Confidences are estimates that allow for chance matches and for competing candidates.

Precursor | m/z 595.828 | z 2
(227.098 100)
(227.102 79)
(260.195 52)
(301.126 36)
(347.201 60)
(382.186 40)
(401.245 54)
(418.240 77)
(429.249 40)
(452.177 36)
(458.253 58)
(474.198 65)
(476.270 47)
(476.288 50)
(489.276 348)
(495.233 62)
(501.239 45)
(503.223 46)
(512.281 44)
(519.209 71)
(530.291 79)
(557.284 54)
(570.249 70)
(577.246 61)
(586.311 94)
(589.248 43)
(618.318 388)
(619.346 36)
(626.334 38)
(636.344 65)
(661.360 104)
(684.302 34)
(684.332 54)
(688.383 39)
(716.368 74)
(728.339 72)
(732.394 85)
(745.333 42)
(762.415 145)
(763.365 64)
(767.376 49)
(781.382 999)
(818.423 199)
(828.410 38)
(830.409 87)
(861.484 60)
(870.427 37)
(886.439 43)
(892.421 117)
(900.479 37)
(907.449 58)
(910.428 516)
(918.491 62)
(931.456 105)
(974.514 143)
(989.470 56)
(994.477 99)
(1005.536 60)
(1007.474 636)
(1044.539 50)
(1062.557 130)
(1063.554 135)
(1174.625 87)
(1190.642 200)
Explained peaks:
y2	260.195
y5	661.360
y6	762.415
y7	861.484
y8	918.491
y9	1005.536
y10	1062.557
b5	429.249
b6	530.291
b7	716.368
b8	830.409
b9	931.456
b10	1044.539
y4-NH3	458.253
y8-H2O	900.479
b6-H2O	512.281
p	1190.642
y10 iso1	1063.554
Assignment: KGSGVTWNTLK [99%]
Monoisotopic mass: 1189.6455 Da | Matched intensity: 22% | Bond coverage: 10 of 10 | Observed mass: 1189.641 Da | Order not shown by the fragments: none
Likely co-fragmented peptide: LAPEYEAAATR (2+, m/z 596.30): y3 347.201, y4 418.240, y5 489.276, y6 618.318, y7 781.382, y9 1007.474

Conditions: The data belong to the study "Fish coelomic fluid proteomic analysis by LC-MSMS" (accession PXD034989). The protein sample was treated with trypsin for digestion. Instrument used: timsTOF Pro.